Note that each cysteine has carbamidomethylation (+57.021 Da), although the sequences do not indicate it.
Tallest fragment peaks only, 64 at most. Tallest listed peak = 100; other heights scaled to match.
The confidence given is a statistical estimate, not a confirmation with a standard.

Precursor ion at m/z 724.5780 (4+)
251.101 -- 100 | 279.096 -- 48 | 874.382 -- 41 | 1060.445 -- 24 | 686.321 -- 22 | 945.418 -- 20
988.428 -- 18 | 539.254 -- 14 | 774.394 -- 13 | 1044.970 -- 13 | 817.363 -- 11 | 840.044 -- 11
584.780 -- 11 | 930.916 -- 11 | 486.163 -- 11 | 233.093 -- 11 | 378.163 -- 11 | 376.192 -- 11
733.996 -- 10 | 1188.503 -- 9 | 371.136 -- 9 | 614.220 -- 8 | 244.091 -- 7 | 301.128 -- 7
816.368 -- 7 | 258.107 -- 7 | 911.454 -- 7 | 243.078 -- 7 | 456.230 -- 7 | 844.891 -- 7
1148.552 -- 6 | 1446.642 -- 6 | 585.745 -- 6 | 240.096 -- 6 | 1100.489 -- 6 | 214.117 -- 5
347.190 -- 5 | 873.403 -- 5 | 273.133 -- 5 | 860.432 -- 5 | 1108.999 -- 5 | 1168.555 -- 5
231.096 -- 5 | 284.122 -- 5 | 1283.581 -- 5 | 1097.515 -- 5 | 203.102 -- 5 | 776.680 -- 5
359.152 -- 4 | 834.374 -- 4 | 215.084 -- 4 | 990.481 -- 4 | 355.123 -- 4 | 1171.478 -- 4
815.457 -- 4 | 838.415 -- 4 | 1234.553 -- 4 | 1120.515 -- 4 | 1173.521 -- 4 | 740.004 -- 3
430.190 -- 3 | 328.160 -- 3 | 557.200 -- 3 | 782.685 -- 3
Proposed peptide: DYVATEQLDGDNKYDAGEHGLQEAEK (secure, 99%)
Modifications: none
Formula: C122H183N33O49
Calculated mass: 2894.2842 Da
Precursor error: -0.5 ppm
Explained intensity: 53%
Bonds covered: 16 of 25
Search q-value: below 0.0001
Source protein: Ubiquitin carboxyl-terminal hydrolase 7 (USP7, A0A671XK44)
Location: 370-395
Taxon: Sparus aurata
Fragment ions:
203.102,TE-CO internal
231.096,TE internal
240.096,EQ-H2O internal
244.091,DAG internal
251.101,a2
258.107,EQ internal
279.096,b2
347.190,y3
359.152,TEQ internal
378.163,b3
430.190,ATEQ internal
456.230,y8^2
584.780,y11^2
774.394,y7
782.685,y21^3
816.368,y22^3
840.044,y23^3
844.891,y15^2
911.454,y8
930.916,y17^2
988.428,y18^2
1044.970,y19^2
1097.515,y10
1100.489,y20-NH3^2
1108.999,y20^2
1168.555,y11
1173.521,y21^2
1283.581,y12
1446.642,y13
Probable second peptide in the scan: EMQDAGMFYSNR, 2+, precursor 724.80. Ions: y3 376.192, y4 539.254, y5 686.321, y6 817.363, y7 874.382, y8 945.418, y9 1060.445, y10 1188.503

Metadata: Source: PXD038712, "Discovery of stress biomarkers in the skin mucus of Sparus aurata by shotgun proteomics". The sample is from Sparus aurata. The protein sample was treated with trypsin for digestion. The data come from Q Exactive.